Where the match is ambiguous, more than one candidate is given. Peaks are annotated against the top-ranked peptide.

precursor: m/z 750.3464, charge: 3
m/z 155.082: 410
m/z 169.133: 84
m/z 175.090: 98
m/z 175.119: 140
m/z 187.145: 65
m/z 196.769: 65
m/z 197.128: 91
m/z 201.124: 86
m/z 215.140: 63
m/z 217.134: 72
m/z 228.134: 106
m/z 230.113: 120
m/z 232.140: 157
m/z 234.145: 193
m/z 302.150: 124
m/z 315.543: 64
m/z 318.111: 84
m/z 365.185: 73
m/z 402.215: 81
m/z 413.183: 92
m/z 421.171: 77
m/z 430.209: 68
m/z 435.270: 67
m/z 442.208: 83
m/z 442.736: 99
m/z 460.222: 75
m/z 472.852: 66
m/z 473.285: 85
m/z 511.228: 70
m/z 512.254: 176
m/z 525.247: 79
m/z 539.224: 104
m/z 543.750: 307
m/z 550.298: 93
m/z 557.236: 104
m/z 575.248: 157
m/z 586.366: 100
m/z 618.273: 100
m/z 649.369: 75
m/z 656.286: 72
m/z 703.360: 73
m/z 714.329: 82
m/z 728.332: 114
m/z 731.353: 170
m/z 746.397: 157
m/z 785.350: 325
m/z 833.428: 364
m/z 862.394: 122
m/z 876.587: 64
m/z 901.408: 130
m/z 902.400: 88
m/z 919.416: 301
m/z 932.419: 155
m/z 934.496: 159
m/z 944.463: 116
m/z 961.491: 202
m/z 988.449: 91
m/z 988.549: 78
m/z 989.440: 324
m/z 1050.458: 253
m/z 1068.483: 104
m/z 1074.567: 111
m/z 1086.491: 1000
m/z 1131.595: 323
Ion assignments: {"234.15": "y2+ +SK", "365.19": "y3+ +M", "512.25": "y4+ +F", "728.33": "y6+ +TD", "785.35": "y7+ +G", "932.42": "y8+ +F", "989.44": "y9+ +G", "1086.49": "y10+ +P", "543.75": "y10++", "618.27": "b6+", "731.35": "b7+ +I", "862.39": "b8+ +M", "919.42": "b9+ +G", "1050.46": "b10+ +M", "1068.48": "y10-H2O+", "714.33": "b7-NH3+", "901.41": "b9-H2O+", "703.36": "a7+", "155.08": "internal GP", "302.15": "internal GPF", "421.17": "internal FGTD", "430.21": "internal PFGQ", "460.22": "internal PGFGT", "575.25": "internal PGFGTD"}
Interpretation: MGPFGQIMGMIPGFGTDFMSK 0.99
Modified residues: none | Theoretical neutral mass: 2248.0189 Da | Precursor mass error: -0.7 ppm | Intensity explained: 53% | Bond coverage: 13 of 20 | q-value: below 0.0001 | Protein: Signal recognition particle 54 kDa protein (srp54, A0A8C4NPV1) | Position in protein: 346-366 | Species: Dicentrarchus labrax | Order not fixed by the main ion series: M1-Q6, T16-D17, S20-K21

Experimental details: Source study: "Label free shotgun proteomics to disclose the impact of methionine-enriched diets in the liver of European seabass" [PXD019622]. Organism of origin: Dicentrarchus labrax. The sample: material: liver; time: 85 days of feeding. The proteins underwent trypsin digestion. Mass spectrometer used: Q Exactive.